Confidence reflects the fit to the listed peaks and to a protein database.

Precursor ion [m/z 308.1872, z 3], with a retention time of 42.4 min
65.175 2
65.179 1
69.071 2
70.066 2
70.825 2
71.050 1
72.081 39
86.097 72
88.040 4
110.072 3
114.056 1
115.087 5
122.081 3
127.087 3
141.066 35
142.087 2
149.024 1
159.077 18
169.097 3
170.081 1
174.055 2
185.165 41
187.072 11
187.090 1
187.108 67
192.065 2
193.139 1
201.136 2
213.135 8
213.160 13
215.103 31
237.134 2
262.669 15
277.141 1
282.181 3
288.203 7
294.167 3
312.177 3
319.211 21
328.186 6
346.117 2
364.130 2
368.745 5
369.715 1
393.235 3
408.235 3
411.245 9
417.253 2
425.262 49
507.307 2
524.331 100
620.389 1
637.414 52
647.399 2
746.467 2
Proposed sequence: ADVIVHRL, probability 0.75; alternatively ADVLVHRL, probability 0.25
These differ only by I and L, which have the same mass.
Observed mass: 921.540 Da
Peak annotations (best match): 72.081 is imm(V); 86.097 is imm(L/I); 88.040 is imm(D); 110.072 is imm(H); 159.077 is a2; 185.165 is int(VI-CO); 187.072 is b2; 187.108 is int(DV-CO); 213.135 is y3^2; 213.160 is int(VI); 215.103 is int(DV); 237.134 is int(VH); 262.669 is y4^2; 288.203 is y2; 294.167 is int(HR); 319.211 is y5^2; 328.186 is int(DVI); 368.745 is y6^2; 393.235 is int(VHR); 408.235 is y3-NH3; 417.253 is y7-H2O^2; 425.262 is y3; 507.307 is y4-NH3; 524.331 is y4; 620.389 is y5-NH3; 637.414 is y5

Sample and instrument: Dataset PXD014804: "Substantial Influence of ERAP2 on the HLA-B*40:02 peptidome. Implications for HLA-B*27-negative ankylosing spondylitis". Origin (species): Homo sapiens. Experimental condition: strain: HMy2.C1R transfected with HLA-B*40:02; material: B lymphoblastoid cells; extract: HLA class I-bound peptides (W6/32 immunoaffinity, acid elution). These are peptides measured without any protease digest. Peptides were fragmented with HCD and the spectra were recorded on Q Exactive.